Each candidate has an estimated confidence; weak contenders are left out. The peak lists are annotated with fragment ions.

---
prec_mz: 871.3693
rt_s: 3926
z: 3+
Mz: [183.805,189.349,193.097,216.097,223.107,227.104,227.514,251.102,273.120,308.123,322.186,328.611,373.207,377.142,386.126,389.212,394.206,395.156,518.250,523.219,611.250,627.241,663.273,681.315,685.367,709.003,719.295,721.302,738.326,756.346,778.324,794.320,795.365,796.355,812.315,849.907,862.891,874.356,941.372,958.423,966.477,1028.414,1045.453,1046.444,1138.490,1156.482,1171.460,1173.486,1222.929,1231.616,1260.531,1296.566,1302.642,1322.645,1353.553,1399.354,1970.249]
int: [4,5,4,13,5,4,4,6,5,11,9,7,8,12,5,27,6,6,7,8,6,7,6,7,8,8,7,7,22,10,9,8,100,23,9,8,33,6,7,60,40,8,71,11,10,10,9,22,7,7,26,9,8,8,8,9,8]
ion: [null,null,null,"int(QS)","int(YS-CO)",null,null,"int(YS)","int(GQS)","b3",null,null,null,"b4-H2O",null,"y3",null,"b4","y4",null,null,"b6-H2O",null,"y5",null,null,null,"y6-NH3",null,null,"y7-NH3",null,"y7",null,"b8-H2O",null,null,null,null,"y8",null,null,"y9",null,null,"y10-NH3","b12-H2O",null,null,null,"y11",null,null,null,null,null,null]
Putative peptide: SGYSSYGQSQSGYSQSYGGYENQK
Assignment confidence: 90%
PTMs: none
Monoisotopic mass: 2611.0735 Da
Intensity explained: 52%
Bond coverage: 9 of 23
Species: Homo sapiens

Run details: The sample is from Homo sapiens. Recorded for this sample: run type: fraction series; material: cell lysate tryptic digest; method: 2D SCX-RP UHPLC-MS/MS, long gradients; fraction: SCX 10 mM salt step. Fragmented by HCD.